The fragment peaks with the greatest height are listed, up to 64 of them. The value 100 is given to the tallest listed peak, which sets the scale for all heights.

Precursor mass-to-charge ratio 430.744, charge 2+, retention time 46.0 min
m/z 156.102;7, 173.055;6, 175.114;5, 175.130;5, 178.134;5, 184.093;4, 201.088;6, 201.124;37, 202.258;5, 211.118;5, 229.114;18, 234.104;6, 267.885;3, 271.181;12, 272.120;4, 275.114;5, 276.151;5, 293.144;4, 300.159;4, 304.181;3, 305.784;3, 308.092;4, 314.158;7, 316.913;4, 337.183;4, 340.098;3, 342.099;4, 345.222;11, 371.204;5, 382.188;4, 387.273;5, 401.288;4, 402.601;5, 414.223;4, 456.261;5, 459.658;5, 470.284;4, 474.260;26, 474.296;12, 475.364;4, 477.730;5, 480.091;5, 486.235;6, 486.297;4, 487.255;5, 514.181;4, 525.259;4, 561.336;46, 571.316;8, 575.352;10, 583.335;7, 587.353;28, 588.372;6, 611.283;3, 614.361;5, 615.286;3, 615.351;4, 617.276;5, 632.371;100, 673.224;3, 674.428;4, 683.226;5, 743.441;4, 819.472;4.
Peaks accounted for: 201.124 (a(2)), 229.114 (b(2)), 271.181 (y(2)-NH3), 300.159 (b(3)), 387.273 (y(3)), 474.296 (y(4)), 561.336 (y(5)), 614.361 (y(6)-H2O), 615.351 (y(6)-NH3), 632.371 (y(6))
Top candidate: DLASSVLR
Confidence in the match: 95%
Elemental formula: C36H65N11O13
Calculated mass: 859.4763 Da
Intensity explained: 44%
Source protein: Aromatic-L-amino-acid decarboxylase (Ddc, P14173)
Position in protein: 469-476
Protein's organism: Rattus norvegicus
Stretches of unproven order: D1-L2, V6-R8

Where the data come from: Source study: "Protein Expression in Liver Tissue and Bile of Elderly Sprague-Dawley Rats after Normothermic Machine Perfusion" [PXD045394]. The analysed material came from Rattus norvegicus. Experimental condition: strain: Sprague-Dawley; material: liver tissue. Protease for the digest: trypsin. The experiment used impact II as its mass spectrometer.